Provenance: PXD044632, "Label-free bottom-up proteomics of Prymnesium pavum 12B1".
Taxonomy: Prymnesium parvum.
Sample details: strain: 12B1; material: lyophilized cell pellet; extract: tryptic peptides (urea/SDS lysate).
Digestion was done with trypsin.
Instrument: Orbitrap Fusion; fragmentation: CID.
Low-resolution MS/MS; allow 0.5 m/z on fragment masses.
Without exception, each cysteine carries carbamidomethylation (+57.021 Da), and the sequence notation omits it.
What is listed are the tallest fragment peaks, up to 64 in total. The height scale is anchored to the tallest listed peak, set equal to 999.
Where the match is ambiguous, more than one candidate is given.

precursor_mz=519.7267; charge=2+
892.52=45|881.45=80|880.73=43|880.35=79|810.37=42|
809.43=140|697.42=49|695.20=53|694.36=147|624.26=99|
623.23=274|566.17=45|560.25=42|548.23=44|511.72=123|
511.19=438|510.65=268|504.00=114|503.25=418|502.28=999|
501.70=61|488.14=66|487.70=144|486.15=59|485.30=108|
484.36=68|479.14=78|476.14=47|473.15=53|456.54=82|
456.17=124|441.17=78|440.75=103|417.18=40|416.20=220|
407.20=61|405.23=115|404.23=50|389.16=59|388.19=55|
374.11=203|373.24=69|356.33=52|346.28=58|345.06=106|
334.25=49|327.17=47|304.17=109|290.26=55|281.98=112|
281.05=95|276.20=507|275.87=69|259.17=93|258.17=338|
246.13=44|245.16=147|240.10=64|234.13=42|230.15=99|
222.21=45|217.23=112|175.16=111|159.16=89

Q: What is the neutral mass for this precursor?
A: Mass (neutral) 1037.439 Da, computed as (m/z − 1.00728) × 2.

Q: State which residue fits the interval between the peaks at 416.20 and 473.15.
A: The distance between the peaks is 56.95, which fits the residue mass of glycine (G), 57.02.

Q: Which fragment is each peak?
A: y4 at 479.14, y6 +GS at 623.23, y7 +A at 694.36, y8 +D at 809.43, y8++ at 405.23, y9 +A at 880.35, y9++ at 440.75, b2 +SA at 159.16, b3 +A at 230.15, b4 +D at 345.06, b5 +A at 416.20, b6 +G at 473.15, b7 +S at 560.25, b10 +CTA at 892.52, y5-H2O at 548.23, b4-H2O at 327.17, a5 at 388.19, parent-H2O++ at 511.19, b5 M+1 at 417.18, y6 M+1 at 624.26, y7 M+1 at 695.20, y8 M+1 at 810.37

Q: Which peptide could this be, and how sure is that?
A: SAADAGSCTAK
How sure: 99%

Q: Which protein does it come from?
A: ShKT domain-containing protein (AB1Y20_004588, A0AB34IXB7), residues 114 to 124.

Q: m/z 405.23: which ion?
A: At m/z 405.23: y8++, corresponding to the last 8 residues (DAGSCTAK), charge 2+.

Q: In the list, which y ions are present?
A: y4, y6, y7, y8 and y9.